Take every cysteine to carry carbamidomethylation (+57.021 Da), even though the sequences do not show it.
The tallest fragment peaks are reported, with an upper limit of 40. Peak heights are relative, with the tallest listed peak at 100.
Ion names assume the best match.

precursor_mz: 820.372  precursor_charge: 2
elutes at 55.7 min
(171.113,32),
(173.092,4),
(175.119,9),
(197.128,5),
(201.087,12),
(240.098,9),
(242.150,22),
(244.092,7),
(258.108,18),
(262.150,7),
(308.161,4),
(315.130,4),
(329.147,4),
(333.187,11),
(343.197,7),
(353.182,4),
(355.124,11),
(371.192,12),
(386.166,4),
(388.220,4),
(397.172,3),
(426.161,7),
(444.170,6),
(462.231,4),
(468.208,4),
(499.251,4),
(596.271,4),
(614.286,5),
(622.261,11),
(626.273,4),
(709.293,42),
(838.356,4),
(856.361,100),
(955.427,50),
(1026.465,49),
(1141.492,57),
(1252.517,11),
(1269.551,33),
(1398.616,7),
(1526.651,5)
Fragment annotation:
y1 +R: 175.119
y2 +S: 262.150
y3 +A: 333.187
y4 +E: 462.231
y5 +C: 622.261
y6 +S: 709.293
y7 +F: 856.361
y8 +V: 955.427
y9 +A: 1026.465
y10 +D: 1141.492
y11 +Q: 1269.551
y14 +GAE: 1526.651
b2 +LG: 171.113
b3 +A: 242.150
b4 +E: 371.192
b5 +Q: 499.251
y7-H2O: 838.356
y11-NH3: 1252.517
y11-H2O++: 626.273
b4-H2O: 353.182
b6-H2O: 596.271
a4: 343.197
int(AE-CO): 173.092
int(AE): 201.087
int(EQ-H2O): 240.098
int(QD): 244.092
int(EQ): 258.108
int(QDA): 315.130
int(AEQ): 329.147
int(GAEQ): 386.166
int(AEQD): 444.170
Proposed sequence: LGAEQDAVFSCEASR
Assignment confidence: 99%
Modified residues: only the fixed ones | Matched intensity: 92% | Bond coverage: 14 of 14 | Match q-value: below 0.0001 | Source protein: Carboxypeptidase G2 (CPDG2) (Rmet_0024, Q1LSG6) | Location: 207-221 | Neutral mass: 1638.729 Da | Order not shown by the fragments: none

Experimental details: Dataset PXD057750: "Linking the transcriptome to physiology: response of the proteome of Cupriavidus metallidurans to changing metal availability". The sample was sourced from Cupriavidus metallidurans CH34. Conditions of this sample: medium: Tris-buffered mineral salt medium with sodium gluconate. enzyme=trypsin. The instrument was Orbitrap Exploris 480, and the fragmentation method was HCD.